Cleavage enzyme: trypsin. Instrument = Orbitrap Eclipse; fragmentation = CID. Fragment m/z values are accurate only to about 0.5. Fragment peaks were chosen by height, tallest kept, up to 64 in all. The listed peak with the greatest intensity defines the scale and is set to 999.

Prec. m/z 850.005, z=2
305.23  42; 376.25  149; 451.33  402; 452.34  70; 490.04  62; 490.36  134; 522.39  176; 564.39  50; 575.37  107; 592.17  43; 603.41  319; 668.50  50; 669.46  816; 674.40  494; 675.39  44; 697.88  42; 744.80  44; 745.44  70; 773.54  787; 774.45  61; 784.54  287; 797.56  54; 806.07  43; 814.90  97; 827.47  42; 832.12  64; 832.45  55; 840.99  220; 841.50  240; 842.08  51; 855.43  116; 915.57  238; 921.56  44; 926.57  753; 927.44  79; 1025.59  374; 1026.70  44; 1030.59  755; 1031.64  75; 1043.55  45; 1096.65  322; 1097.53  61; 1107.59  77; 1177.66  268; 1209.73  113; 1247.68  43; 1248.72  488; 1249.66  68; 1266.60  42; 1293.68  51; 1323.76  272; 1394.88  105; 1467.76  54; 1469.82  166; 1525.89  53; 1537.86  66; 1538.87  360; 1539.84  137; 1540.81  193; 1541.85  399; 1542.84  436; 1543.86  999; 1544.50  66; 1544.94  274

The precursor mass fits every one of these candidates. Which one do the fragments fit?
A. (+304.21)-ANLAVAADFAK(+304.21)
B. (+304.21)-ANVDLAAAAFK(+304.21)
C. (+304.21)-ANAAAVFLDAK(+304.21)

Answer: A, (+304.21)-ANLAVAADFAK(+304.21). Matches (b and y ions) = 19 for A, 8 for B and 8 for C.

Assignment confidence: 0.99
Marked peaks:
b1: 376.25
y1: 451.33
y1 M+1: 452.34
b2: 490.36
y2: 522.39
a3: 575.37
b3: 603.41
y3: 669.46
b4: 674.40
b4 M+1: 675.39
a5: 745.44
b5: 773.54
b5 M+1: 774.45
y4: 784.54
b6-NH3: 827.47
parent-H2O^2: 840.99
y5: 855.43
b7: 915.57
y6: 926.57
y6 M+1: 927.44
y7: 1025.59
y7 M+1: 1026.70
b8: 1030.59
b8 M+1: 1031.64
y8: 1096.65
y8 M+1: 1097.53
b9: 1177.66
y9: 1209.73
b10: 1248.72
b10 M+1: 1249.66
y10: 1323.76